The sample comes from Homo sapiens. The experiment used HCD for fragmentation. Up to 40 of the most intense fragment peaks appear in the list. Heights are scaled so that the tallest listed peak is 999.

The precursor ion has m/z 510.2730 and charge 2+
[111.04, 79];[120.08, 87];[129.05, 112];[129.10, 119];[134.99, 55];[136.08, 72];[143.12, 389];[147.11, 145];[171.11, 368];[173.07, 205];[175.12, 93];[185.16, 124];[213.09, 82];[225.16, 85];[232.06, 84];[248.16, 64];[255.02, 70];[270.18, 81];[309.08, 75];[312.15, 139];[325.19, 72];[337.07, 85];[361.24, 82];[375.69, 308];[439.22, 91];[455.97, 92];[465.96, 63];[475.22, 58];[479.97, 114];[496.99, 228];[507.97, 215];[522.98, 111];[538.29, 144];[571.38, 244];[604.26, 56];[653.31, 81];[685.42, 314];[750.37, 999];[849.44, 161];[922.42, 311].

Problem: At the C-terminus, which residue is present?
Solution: K (lysine).

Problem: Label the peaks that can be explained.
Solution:
ion	m/z
y1 +K	147.11
y3 +YE	439.22
y4 +V	538.29
y5 +D	653.31
y6 +P	750.37
y6++	375.69
y7 +V	849.44
b2 +GI	171.11
b3 +V	270.18
y1-H2O	129.10
a2	143.12
internal PD	213.09
internal VPD	312.15
internal PDVY	475.22
internal PDVYE	604.26
immonium Y	136.08

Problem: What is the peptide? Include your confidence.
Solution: GIVPDVYEK
Match confidence: firm, 99%

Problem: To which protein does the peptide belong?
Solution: Dual specificity protein phosphatase 14 (DUSP14, O95147), residues 179 to 187.

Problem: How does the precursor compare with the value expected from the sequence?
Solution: The theoretical m/z is 510.2740, which gives an error of -2.0 ppm.

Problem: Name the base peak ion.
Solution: m/z 750.37 represents y6, namely the last 6 residues (PDVYEK), charge 1+.

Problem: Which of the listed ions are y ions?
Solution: y1, y3, y4, y5, y6 and y7.